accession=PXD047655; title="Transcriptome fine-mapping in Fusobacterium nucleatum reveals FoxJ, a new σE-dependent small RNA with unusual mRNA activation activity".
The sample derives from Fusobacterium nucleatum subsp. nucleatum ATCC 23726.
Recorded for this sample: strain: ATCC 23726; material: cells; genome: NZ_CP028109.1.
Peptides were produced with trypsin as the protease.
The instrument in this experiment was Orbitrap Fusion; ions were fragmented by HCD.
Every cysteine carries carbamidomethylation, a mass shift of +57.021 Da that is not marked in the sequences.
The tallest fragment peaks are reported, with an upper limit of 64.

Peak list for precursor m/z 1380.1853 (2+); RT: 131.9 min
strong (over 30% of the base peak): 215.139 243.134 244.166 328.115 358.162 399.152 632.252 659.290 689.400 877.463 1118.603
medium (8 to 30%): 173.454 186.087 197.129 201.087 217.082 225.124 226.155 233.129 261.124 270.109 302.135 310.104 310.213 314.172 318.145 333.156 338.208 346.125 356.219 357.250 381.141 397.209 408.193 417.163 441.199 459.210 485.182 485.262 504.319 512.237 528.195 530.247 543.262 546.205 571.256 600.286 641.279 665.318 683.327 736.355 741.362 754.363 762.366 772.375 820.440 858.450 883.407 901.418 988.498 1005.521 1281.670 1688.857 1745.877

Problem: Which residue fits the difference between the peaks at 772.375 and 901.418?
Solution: For a gap of 129.043, the match is glutamate (E), with residue mass 129.043.

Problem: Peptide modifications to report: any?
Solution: Modifications to report: none.

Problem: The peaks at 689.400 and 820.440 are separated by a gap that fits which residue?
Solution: The step is 131.040; methionine (M) has residue mass 131.040 and matches it.

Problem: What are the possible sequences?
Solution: ELLEDTAELGPYFYIQGMGQFLPK, confident

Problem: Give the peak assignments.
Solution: 186.087 is internal-QG, 201.087 is internal-AE, 215.139 is a(2), 217.082 is internal-DT, 225.124 is b(2)-H2O, 226.155 is y(2)-H2O, 233.129 is internal-PY-CO, 243.134 is b(2), 244.166 is y(2), 261.124 is internal-PY, 302.135 is internal-TAE, 314.172 is internal-AEL, 318.145 is internal-GPY, 328.115 is internal-EDT-H2O, 333.156 is internal-GQF, 338.208 is b(3)-H2O, 346.125 is internal-EDT, 356.219 is b(3), 357.250 is y(3), 358.162 is internal-LED, 397.209 is internal-ELGP, 408.193 is internal-PYF, 417.163 is internal-EDTA, 459.210 is internal-LEDT, 485.262 is b(4), 504.319 is y(4), 571.256 is internal-PYFY, 600.286 is b(5), 683.327 is b(6)-H2O, 689.400 is y(6), 754.363 is b(7)-H2O, 772.375 is b(7), 820.440 is y(7), 877.463 is y(8), 883.407 is b(8)-H2O, 901.418 is b(8), 988.498 is y(9)-NH3, 1005.521 is y(9), 1118.603 is y(10), 1281.670 is y(11), 1688.857 is y(14), 1745.877 is y(15)

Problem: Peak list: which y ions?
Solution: y2, y3, y4, y6, y7, y8, y9, y10, y11, y14 and y15.

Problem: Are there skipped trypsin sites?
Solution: Count: 0.

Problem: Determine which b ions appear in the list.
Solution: b2, b3, b4, b5, b7 and b8.

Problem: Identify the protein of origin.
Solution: Peptidyl-prolyl cis-trans isomerase (slyD, D5RCP9), residues 22 to 45.